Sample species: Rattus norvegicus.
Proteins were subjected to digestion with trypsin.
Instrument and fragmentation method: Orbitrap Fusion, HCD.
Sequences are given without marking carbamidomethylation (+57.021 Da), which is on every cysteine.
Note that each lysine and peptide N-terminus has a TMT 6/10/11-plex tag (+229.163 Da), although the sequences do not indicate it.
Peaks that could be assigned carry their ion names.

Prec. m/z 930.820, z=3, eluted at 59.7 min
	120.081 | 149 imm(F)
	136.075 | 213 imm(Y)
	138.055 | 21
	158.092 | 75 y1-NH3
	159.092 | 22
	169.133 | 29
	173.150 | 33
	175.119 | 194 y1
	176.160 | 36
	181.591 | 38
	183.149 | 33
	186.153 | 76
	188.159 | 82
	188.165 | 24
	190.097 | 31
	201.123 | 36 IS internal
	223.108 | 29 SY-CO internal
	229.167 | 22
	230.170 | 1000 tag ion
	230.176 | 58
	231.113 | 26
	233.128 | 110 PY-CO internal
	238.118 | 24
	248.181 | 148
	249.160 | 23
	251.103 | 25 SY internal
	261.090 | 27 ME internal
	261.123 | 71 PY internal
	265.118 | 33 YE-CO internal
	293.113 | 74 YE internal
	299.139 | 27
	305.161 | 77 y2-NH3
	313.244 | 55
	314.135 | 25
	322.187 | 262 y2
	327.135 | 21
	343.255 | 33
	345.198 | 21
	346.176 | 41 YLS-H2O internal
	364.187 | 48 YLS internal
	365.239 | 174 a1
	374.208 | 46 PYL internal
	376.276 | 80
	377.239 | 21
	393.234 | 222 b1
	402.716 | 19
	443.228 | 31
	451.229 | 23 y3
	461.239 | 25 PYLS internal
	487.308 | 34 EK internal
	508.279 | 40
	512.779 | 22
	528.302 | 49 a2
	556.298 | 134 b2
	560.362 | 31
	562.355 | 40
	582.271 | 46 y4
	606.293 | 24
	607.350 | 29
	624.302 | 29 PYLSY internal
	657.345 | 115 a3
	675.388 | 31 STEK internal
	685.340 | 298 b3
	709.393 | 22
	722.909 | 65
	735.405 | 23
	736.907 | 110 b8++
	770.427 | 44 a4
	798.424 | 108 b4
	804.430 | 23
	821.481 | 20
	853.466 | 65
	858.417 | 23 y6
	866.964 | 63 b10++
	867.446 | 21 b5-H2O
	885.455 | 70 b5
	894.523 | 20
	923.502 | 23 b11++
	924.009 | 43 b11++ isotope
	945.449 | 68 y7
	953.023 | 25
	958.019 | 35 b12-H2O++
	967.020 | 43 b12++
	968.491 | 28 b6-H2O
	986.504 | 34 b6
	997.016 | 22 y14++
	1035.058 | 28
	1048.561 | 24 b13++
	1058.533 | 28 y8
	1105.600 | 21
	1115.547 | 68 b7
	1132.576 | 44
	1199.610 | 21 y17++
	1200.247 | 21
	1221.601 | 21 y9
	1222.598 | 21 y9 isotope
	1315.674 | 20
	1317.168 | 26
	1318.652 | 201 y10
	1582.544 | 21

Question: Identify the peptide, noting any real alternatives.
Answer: YYEISTEKPYLSYLMEFR (prob. 0.99)